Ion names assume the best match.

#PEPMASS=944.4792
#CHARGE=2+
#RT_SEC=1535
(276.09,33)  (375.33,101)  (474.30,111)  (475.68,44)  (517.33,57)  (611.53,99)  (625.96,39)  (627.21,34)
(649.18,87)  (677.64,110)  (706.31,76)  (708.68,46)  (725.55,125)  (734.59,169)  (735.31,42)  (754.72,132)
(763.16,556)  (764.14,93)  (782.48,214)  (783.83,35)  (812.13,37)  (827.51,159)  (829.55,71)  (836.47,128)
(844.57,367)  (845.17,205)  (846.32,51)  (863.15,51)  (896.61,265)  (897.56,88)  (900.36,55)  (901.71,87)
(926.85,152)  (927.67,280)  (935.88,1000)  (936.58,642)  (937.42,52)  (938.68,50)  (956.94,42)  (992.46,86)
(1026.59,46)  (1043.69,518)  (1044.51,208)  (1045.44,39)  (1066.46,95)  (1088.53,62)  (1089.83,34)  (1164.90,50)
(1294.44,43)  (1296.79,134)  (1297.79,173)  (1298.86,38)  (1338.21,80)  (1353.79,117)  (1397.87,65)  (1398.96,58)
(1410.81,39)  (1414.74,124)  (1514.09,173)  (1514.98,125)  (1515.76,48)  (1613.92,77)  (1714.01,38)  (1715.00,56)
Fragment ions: {"y2": 276.09, "y3": 375.33, "y4": 474.30, "b6-H2O": 517.33, "y5": 611.53, "y12²⁺": 649.18, "y13²⁺": 677.64, "y6": 725.55, "y15²⁺": 734.59, "y16²⁺": 763.16, "y7": 782.48, "b10-H2O": 827.51, "y17²⁺": 844.57, "y8": 896.61, "y8 13C": 897.56, "p-H2O²⁺": 935.88, "b11": 992.46, "y9-NH3": 1026.59, "y9": 1043.69, "y9 13C": 1044.51, "b12-H2O": 1088.53, "y12": 1296.79, "y13": 1353.79, "b15-NH3": 1397.87, "b15-NH3 13C": 1398.96, "y14": 1410.81, "b15": 1414.74, "b18": 1714.01}
Putative peptide: SIYGGGGPGVFNGNHVVTR
Estimated probability: 99%
Modified residues: none
Elemental formula: C83H126N26O25
Monoisotopic mass: 1886.9387 Da
Mass error: +2.7 ppm
Explained intensity: 59%
Order not shown by the fragments: S1-I2, P8-V10

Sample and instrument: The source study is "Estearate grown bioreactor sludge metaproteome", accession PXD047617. Metaproteomics combined with 16S rRNA gene sequencing was used to identify microorganisms and pathways involved in anaerobic conversion of long-chain fatty acids by bioreactor sludge. Communities incubated with stearate (saturated C18:0) and oleate (unsaturated C18:1) were compared; this dataset holds gel fractions of the stearate-grown sludge. Recorded for this sample: organism: bioreactor sludge metagenome; material: anaerobic bioreactor sludge; extract: SDS-PAGE gel fraction, trypsin digest; method: nanoLC-MS/MS, LTQ-Orbitrap. The protease here was trypsin. Ions fragmented via CID. Fragments were measured at unit resolution, so match them within 0.5 m/z.